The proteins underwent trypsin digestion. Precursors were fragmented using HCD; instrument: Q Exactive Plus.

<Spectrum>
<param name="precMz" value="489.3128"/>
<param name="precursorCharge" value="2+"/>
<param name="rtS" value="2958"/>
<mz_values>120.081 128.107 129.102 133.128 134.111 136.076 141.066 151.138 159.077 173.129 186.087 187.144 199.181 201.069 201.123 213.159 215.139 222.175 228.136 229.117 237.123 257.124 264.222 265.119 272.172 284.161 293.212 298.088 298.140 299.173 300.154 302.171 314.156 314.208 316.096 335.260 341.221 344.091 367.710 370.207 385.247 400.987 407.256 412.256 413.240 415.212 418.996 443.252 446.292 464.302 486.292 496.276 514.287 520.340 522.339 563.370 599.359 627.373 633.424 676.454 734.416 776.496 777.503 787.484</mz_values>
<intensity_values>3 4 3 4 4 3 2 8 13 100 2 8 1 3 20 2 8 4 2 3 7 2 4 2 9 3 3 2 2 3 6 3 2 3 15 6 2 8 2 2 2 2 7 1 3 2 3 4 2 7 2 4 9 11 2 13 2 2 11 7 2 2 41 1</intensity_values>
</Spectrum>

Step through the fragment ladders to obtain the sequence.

Taking the precursor at m/z 489.3128 with its charge of 2+, we get a neutral mass of 976.611 Da.

y series from the C-terminal end, starting value H2O + H+ (19.018):
y1 151.138: +132.120 = K(+4.03)
y2 264.222: +113.084 = L/I
y3 335.260: +71.038 = A
y4 464.302: +129.042 = E
y5 563.370: +99.068 = V
y6 676.454: +113.084 = L/I
y7 777.503: +101.049 = T
From the final y ion to the whole peptide (MH+): 200.12 = a mass that would fit L/I + S, or T + V

The b series is read from the N-terminus and starts from a proton (1.007):
b2 201.123: +200.116 = a mass that would fit L/I + S, or T + V
b3 302.171: +101.048 = T

Putting the steps together: {200.116}TLVEALK[Label:2H(4)]. This is not a full sequence. Read L as L or I.

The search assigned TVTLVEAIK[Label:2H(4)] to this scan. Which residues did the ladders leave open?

TV accounts for the 200.116 gap (calc. 200.116).
Peptide mass: 976.611 Da (calculated).

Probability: 99%
Matched peaks: {"y1-H2O+": 133.128, "y1-NH3+": 134.111, "y1+": 151.138, "a2+": 173.129, "TL-CO internal": 187.144, "b2+": 201.123, "LV internal": 213.159, "TL internal": 215.139, "VE internal": 229.117, "y2+": 264.222, "b3-H2O+": 284.161, "VEA internal": 300.154, "b3+": 302.171, "VTL internal": 314.208, "y3+": 335.260, "LVEA internal": 413.240, "TLVE internal": 443.252, "y4-H2O+": 446.292, "y4+": 464.302, "y5+": 563.370, "y6+": 676.454, "y7+": 777.503}